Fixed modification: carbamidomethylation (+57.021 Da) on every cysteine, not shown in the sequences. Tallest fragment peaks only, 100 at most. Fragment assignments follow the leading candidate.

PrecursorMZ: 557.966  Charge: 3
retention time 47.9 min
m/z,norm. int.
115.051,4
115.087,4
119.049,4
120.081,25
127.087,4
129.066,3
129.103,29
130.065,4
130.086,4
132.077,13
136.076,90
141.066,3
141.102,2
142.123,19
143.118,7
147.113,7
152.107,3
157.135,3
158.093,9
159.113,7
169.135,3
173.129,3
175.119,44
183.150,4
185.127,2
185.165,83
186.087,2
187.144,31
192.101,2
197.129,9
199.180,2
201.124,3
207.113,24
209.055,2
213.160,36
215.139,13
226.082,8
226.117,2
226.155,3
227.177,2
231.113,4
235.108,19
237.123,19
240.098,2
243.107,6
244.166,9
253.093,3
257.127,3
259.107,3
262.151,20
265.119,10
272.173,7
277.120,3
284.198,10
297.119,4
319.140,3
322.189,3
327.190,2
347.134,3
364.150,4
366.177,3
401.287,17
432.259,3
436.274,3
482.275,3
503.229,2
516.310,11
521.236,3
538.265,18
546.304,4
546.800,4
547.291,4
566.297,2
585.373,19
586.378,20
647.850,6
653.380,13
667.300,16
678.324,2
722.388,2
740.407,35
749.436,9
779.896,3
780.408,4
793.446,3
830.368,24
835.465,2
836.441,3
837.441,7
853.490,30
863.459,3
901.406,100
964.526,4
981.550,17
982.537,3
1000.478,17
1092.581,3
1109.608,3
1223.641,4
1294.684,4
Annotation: 136.08: imm. Y | 158.09: y(1)-NH3 | 175.12: y(1) | 187.14: a(2) | 197.13: b(2)-H2O | 215.14: b(2) | 327.19: y(5)++ | 366.18: HDL internal | 401.29: y(3) | 482.28: y(8)-H2O++ | 516.31: y(4) | 546.30: y(9)-H2O++ | 546.80: y(9)-NH3++ | 647.85: y(11)++ | 653.38: y(5) | 722.39: y(6)-H2O | 740.41: y(6) | 779.90: y(13)++ | 836.44: parent++ | 853.49: y(7) | 964.53: y(8)-NH3 | 981.55: y(8) | 1092.58: y(9)-NH3 | 1109.61: y(9) | 1223.64: y(10) | 1294.68: y(11)
Putative peptide: ITYANQQLSHDLIR - 99%
Modifications: none | Theoretical neutral mass: 1670.8740 Da | Explained intensity: 33% | Backbone bonds with an ion: 12 of 13 | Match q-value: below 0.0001 | Source protein: PH domain-containing protein (DPMN_093369, A0A9D4L416) | Position in protein: 123-136 | Organism: Dreissena polymorpha

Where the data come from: Sample origin: Dreissena polymorpha. Proteins were subjected to digestion with trypsin. What were the spectra measured on? Q Exactive HF.